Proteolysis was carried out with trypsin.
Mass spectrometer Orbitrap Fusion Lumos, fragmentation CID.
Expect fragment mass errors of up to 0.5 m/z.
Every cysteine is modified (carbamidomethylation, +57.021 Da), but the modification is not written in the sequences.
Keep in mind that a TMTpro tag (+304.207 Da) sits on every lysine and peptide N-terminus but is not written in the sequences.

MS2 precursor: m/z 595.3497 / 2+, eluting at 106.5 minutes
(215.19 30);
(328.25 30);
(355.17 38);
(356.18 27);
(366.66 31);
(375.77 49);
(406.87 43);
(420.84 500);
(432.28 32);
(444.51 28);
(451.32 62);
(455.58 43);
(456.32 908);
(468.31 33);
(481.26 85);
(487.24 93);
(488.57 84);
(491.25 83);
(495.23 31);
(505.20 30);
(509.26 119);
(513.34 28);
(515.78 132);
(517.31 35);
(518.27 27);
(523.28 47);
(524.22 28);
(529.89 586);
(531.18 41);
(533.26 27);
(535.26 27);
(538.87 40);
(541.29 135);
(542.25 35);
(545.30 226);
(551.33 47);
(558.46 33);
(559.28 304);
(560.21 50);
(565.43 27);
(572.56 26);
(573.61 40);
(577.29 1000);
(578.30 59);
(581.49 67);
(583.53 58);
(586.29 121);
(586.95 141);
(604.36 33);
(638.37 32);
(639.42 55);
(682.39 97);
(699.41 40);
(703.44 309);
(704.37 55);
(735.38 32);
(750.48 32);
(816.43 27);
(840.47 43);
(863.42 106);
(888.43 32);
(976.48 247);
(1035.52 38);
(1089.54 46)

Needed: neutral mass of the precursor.
The calculation (m/z − 1.00728) × 2 returns 1188.685 Da.

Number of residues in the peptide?
A total of 8 residues.

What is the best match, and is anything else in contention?
ADIVHAFL, 0.99

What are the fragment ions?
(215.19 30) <n/a>;
(328.25 30) <n/a>;
(355.17 38) <n/a>;
(356.18 27) <n/a>;
(366.66 31) <n/a>;
(375.77 49) <n/a>;
(406.87 43) <n/a>;
(420.84 500) <b5^2+>;
(432.28 32) <n/a>;
(444.51 28) <n/a>;
(451.32 62) <n/a>;
(455.58 43) <n/a>;
(456.32 908) <b6^2+>;
(468.31 33) <n/a>;
(481.26 85) <n/a>;
(487.24 93) <y4>;
(488.57 84) <n/a>;
(491.25 83) <b2>;
(495.23 31) <n/a>;
(505.20 30) <n/a>;
(509.26 119) <n/a>;
(513.34 28) <n/a>;
(515.78 132) <n/a>;
(517.31 35) <n/a>;
(518.27 27) <n/a>;
(523.28 47) <n/a>;
(524.22 28) <n/a>;
(529.89 586) <b7^2+>;
(531.18 41) <n/a>;
(533.26 27) <n/a>;
(535.26 27) <n/a>;
(538.87 40) <n/a>;
(541.29 135) <n/a>;
(542.25 35) <n/a>;
(545.30 226) <n/a>;
(551.33 47) <n/a>;
(558.46 33) <n/a>;
(559.28 304) <n/a>;
(560.21 50) <n/a>;
(565.43 27) <n/a>;
(572.56 26) <n/a>;
(573.61 40) <n/a>;
(577.29 1000) <n/a>;
(578.30 59) <n/a>;
(581.49 67) <n/a>;
(583.53 58) <n/a>;
(586.29 121) <n/a>;
(586.95 141) <n/a>;
(604.36 33) <b3>;
(638.37 32) <n/a>;
(639.42 55) <n/a>;
(682.39 97) <n/a>;
(699.41 40) <y6>;
(703.44 309) <b4>;
(704.37 55) <b4 M+1>;
(735.38 32) <n/a>;
(750.48 32) <n/a>;
(816.43 27) <n/a>;
(840.47 43) <b5>;
(863.42 106) <n/a>;
(888.43 32) <n/a>;
(976.48 247) <n/a>;
(1035.52 38) <n/a>;
(1089.54 46) <n/a>